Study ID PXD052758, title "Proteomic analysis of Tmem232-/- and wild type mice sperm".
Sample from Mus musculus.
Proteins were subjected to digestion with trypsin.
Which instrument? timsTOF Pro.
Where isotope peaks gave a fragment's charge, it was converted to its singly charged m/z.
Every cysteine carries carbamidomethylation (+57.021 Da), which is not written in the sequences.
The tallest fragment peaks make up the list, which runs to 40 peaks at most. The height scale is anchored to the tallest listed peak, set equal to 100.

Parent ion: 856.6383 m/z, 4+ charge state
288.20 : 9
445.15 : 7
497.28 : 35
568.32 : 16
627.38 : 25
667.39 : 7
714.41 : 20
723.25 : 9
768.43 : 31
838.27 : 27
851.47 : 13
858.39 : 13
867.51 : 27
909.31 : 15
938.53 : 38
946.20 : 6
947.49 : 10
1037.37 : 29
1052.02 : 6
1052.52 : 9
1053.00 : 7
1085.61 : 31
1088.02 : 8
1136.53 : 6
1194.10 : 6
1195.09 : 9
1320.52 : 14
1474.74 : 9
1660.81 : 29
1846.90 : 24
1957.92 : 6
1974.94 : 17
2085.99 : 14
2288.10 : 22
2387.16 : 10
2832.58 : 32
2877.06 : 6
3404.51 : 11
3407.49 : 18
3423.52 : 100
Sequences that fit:
#1 M(+15.99)EWN(-17.03)YDAQVNAQQWADKCTFSHSPIELR, probability 0.70
Neutral mass: 3422.524 Da
Ion assignments:
288.20	y2+
445.15	b3-H2O+
627.38	y5+
714.41	y6+
723.25	b5+
838.27	b6+
851.47	y7+
909.31	b7+
1037.37	b8+
1052.02	y17++
1052.52	y17++ iso1
1194.10	y20++
1474.74	y12+
1660.81	y14+
1846.90	y15+
1957.92	y16-NH3+
1974.94	y16+
2085.99	y17-NH3+
2288.10	y19+
2387.16	y20+
3423.52	p+